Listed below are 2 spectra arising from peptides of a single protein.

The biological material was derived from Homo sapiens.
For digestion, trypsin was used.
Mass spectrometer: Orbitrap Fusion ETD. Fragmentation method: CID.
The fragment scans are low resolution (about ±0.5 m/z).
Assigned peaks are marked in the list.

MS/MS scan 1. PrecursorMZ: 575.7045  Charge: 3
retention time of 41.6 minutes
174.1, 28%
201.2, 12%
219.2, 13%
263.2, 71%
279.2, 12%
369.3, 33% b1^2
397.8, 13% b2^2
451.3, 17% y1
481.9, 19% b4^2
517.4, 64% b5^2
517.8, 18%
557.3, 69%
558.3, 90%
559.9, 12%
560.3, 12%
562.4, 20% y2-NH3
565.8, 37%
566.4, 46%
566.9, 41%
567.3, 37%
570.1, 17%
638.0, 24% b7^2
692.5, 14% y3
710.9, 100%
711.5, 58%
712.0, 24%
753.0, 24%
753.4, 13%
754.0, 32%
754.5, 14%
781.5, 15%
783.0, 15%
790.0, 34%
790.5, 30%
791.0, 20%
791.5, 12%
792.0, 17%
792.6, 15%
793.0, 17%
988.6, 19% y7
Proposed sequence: (itraq8)-K(itraq8)GPAAIQK(itraq8)
Certainty: 0.95

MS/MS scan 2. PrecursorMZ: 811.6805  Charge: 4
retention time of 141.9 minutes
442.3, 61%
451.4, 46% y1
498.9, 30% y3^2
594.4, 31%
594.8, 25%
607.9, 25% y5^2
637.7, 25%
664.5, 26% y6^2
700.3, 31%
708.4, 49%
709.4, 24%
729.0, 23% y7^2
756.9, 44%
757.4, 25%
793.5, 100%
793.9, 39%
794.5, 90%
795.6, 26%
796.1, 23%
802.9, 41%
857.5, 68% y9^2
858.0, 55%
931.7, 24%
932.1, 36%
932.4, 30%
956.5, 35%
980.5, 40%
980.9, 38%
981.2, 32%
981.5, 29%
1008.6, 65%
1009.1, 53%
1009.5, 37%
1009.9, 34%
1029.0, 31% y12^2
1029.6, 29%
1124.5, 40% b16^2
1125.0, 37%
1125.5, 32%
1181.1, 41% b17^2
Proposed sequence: (itraq8)-SDLEM(ox)QYETLQEELM(ox)ALK(itraq8)K(itraq8)
Certainty: 0.99

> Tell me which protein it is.
Keratin, type I cytoskeletal 9 (KRT9, P35527).

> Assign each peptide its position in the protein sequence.
KGPAAIQK (192-199), SDLEMQYETLQEELMALKK (272-290).

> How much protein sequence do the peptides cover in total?
27 of 623 residues, which is 4%.